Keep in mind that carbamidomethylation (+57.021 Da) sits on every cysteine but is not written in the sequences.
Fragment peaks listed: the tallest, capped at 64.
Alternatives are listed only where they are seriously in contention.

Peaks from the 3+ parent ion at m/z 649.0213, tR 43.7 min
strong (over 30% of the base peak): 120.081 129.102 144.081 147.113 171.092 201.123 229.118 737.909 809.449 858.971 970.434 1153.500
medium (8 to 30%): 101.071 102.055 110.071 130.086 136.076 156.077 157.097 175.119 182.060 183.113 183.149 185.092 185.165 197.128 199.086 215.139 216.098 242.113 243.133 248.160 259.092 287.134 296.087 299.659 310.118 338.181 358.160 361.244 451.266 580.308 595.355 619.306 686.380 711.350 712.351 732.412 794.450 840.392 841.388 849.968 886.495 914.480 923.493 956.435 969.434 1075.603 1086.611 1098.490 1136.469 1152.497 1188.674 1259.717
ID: VEELSQALSQKELEITK (99%)
PTMs: none; Formula: C84H145N21O31; Error: +0.3 ppm; Cleavages seen: 11 of 16; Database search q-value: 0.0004; Protein match: Golgin subfamily B member 1 (GOLGB1, Q14789); Protein positions: 861-877; Measured neutral mass: 1944.042 Da; Stretches of unproven order: S5-Q6, S9-K11, E12-E14
Marked peaks: 201.123 -> a2, 129.102 -> y1-H2O, 229.118 -> b2, 737.909 -> y13^2+, 858.971 -> y15^2+, 147.113 -> y1, 794.450 -> y14^2+, 248.160 -> y2, 1075.603 -> y9, 102.055 -> immonium E, 130.086 -> y1-NH3, 358.160 -> b3, 1188.674 -> y10, 923.493 -> y16^2+, 1259.717 -> y11, 849.968 -> y15-H2O^2+, 361.244 -> y3, 101.071 -> immonium Q, 914.480 -> y16-H2O^2+, 732.412 -> y6, 287.134 -> SQA internal

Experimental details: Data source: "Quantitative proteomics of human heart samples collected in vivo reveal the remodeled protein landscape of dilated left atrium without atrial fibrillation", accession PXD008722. Source species: Homo sapiens. Sample conditions: material: right atrium biopsy; clinical group: mitral valve regurgitation; fraction: 11. The digestion used trypsin. Measured on Q Exactive (HCD).